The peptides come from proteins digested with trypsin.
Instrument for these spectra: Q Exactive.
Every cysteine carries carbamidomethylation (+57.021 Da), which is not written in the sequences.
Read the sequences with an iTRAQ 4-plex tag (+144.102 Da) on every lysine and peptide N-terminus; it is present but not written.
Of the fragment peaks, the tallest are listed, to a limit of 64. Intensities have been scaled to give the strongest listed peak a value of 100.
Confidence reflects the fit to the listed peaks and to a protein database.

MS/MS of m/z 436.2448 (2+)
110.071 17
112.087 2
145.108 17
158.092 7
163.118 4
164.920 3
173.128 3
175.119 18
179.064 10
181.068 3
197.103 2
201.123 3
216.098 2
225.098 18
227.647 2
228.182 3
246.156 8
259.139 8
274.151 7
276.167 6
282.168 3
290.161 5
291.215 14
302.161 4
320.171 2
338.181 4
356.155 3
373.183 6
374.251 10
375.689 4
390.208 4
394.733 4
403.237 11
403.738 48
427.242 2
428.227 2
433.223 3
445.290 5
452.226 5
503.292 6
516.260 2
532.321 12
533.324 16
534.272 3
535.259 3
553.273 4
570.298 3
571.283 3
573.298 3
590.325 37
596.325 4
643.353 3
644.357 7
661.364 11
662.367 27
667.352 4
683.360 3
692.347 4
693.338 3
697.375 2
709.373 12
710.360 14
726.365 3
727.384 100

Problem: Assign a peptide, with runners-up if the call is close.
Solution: HSLASGR [probable]

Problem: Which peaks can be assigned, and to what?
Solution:
* 590.325 = y6
* 175.119 = y1
* 145.108 = tag ion
* 110.071 = immonium H
* 158.092 = y1-NH3
* 373.183 = y4-NH3
* 503.292 = y5
* 390.208 = y4
* 573.298 = y6-NH3
* 282.168 = b1
* 697.375 = b6
* 112.087 = immonium R-NH3
* 427.242 = p-H2O^2

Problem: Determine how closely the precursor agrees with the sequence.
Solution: Against the calculated m/z of 436.2470, the error is -4.9 ppm.